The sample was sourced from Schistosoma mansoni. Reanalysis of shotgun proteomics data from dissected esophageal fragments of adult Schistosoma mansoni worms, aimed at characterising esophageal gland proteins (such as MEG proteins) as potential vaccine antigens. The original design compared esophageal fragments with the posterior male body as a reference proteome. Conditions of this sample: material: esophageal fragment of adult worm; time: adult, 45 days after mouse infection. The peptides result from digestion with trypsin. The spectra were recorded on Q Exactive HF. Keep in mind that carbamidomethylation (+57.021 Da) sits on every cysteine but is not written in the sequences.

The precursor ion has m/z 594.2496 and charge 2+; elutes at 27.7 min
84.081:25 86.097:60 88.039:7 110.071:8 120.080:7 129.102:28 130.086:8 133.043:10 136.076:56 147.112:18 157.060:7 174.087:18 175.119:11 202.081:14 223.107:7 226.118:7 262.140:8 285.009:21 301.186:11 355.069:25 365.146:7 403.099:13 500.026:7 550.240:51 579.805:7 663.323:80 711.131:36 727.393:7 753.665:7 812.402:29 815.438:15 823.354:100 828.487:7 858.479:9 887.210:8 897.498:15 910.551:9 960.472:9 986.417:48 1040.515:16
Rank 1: NSYCLSCQR (99%)
PTMs: only the fixed ones; Mass error: -1.1 ppm; Share of listed intensity explained: 54%; Bonds covered: 5 of 8; From protein: Smp_201440 (G4VBL2); Observed mass: 1186.485 Da
Peak assignments: 175.119 [y(1)] | 550.240 [y(4)] | 663.323 [y(5)] | 823.354 [y(6)] | 986.417 [y(7)] | 202.081 [b(2)] | 365.146 [b(3)] | 174.087 [a(2)] | 86.097 [L/I immonium] | 133.043 [C(cam) immonium] | 136.076 [Y immonium]